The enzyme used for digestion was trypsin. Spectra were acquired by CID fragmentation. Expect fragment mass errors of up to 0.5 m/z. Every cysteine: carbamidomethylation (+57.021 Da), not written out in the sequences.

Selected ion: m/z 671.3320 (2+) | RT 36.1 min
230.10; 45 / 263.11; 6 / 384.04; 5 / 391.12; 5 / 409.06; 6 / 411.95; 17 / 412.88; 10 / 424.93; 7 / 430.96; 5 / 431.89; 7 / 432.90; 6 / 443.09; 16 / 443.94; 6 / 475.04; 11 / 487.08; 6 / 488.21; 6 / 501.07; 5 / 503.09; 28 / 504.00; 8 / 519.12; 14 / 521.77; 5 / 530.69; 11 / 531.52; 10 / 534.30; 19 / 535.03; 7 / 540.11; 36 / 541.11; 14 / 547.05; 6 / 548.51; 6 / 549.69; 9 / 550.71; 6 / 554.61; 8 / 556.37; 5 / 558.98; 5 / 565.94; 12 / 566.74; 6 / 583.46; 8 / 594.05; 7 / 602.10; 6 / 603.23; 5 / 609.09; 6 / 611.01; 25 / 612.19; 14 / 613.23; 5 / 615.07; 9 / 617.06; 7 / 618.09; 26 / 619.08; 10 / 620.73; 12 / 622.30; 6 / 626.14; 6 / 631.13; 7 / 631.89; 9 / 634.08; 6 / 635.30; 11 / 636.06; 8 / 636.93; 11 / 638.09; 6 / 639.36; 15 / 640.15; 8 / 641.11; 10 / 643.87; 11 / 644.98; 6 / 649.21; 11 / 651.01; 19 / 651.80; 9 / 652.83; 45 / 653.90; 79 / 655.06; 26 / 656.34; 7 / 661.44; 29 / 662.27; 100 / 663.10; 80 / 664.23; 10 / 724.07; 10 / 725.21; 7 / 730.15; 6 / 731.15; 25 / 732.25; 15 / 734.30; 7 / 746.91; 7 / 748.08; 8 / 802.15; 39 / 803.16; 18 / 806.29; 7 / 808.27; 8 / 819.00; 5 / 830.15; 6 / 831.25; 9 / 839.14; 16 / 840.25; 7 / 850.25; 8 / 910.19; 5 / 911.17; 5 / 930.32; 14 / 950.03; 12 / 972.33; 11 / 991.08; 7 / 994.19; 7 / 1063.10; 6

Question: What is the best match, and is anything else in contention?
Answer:
1. [-17.0265]-QYHQALDASVAR (confidence 0.99)

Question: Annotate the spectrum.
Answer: 662.27 -> p-H2O++, 802.15 -> y8, 540.11 -> b4, 503.09 -> y5, 618.09 -> y6, 611.01 -> b5, 731.15 -> y7, 534.30 -> y10++, 803.16 -> y8 M+1, 411.95 -> b3, 839.14 -> b7, 732.25 -> y7 M+1, 930.32 -> y9, 541.11 -> b4 M+1, 619.08 -> y6 M+1, 724.07 -> b6, 504.00 -> y5 M+1, 840.25 -> b7 M+1, 594.05 -> b5-NH3, 384.04 -> a3, 910.19 -> b8

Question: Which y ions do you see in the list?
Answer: y5, y6, y7, y8, y9 and y10.